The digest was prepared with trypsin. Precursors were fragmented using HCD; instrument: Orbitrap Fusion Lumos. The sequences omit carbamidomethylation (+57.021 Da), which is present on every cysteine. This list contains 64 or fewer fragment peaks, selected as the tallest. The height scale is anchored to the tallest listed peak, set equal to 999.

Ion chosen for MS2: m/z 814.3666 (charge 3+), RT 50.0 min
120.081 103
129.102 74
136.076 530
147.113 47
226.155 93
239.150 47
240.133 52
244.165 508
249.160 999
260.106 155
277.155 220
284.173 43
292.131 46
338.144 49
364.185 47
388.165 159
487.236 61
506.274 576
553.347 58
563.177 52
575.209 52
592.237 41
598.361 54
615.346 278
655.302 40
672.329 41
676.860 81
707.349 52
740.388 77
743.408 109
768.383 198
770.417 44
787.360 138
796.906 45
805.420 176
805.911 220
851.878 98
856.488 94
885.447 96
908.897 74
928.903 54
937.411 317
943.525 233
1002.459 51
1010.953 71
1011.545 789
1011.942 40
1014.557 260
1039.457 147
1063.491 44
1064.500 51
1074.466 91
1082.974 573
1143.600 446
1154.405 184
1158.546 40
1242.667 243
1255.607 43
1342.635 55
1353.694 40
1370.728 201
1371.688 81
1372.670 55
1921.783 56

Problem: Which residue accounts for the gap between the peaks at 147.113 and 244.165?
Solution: The gap amounts to 97.052; the matching residue is proline (P) at residue mass 97.053.

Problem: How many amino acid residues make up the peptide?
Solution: The peptide has 22 residues.

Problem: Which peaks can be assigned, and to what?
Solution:
y1 +K: 147.11
y2 +P: 244.17
y6: 598.36
y9 +PRC: 1011.55
y9++: 506.27
y11 +ED: 1255.61
y12 +S: 1342.64
y13++ +A: 707.35
y14++ +C: 787.36
y15++ +E: 851.88
y16++ +N: 908.90
y17++ +G: 937.41
y18++ +F: 1010.95
y19++ +G: 1039.46
y20++ +S: 1082.97
b2 +YI: 277.16
b3 +S: 364.19
y1-H2O: 129.10
y2-H2O: 226.16
y17-NH3++: 928.90
y20-NH3++: 1074.47
a2: 249.16
int(SGF): 292.13
int(PRCPGS): 655.30
F immonium: 120.08
Y immonium: 136.08

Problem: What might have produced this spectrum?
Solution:
  YISGFGNECASEDPRCPGSLPK	high

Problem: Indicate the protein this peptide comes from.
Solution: Homogentisate 1,2-dioxygenase (Hgd, O09173), residues 6 to 27.

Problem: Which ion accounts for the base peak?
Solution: m/z 249.160 is identified as a2, representing the first 2 residues (YI), charge 1+, minus CO.